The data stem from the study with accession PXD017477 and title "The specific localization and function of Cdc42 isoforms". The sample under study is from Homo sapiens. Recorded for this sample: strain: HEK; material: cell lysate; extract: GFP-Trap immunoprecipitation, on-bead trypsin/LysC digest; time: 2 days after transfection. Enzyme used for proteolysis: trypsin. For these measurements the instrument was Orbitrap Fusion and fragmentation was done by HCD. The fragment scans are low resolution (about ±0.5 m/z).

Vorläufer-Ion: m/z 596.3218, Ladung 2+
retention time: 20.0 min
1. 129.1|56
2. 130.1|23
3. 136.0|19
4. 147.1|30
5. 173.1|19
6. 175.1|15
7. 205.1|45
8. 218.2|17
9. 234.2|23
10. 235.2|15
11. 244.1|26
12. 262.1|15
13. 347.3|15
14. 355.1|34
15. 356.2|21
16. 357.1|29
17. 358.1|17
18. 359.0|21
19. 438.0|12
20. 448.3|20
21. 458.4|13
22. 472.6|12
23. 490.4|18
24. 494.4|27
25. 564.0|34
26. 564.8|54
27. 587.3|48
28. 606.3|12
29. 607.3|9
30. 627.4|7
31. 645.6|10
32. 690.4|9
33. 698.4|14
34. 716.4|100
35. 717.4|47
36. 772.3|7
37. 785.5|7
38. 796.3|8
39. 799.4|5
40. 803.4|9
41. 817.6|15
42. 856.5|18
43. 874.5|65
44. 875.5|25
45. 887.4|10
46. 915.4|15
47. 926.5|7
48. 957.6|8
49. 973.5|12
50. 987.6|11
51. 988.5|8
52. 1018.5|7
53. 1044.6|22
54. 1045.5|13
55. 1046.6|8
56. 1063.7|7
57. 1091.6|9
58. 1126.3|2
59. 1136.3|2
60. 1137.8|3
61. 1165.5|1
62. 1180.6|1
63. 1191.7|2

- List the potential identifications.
  FGLGTPEKNTK [very high]

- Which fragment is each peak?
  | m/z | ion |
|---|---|
| 147.1 | y1 |
| 490.4 | y4 |
| 716.4 | y6 |
| 359.0 | y6(2+) |
| 874.5 | y8 |
| 438.0 | y8(2+) |
| 987.6 | y9 |
| 494.4 | y9(2+) |
| 1044.6 | y10 |
| 205.1 | b2 |
| 1045.5 | b10 |
| 129.1 | y1-18 |
| 698.4 | y6-18 |
| 799.4 | y7-18 |
| 856.5 | y8-18 |
| 357.1 | b4-18 |
| 926.5 | b9-18 |
| 587.3 | prec-18(2+) |
| 717.4 | y6 iso1 |
| 875.5 | y8 iso1 |
| 988.5 | y9 iso1 |
| 1046.6 | b10 iso1 |

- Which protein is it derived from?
  F-actin-uncapping protein LRRC16A (CARMIL1, Q5VZK9), residues 1224 to 1234.

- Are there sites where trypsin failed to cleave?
  1, namely after K8.

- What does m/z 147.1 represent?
  For m/z 147.1, the assignment is y1: the last residue (K), charge 1+.

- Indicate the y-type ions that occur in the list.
  y1, y4, y6, y8, y9 and y10.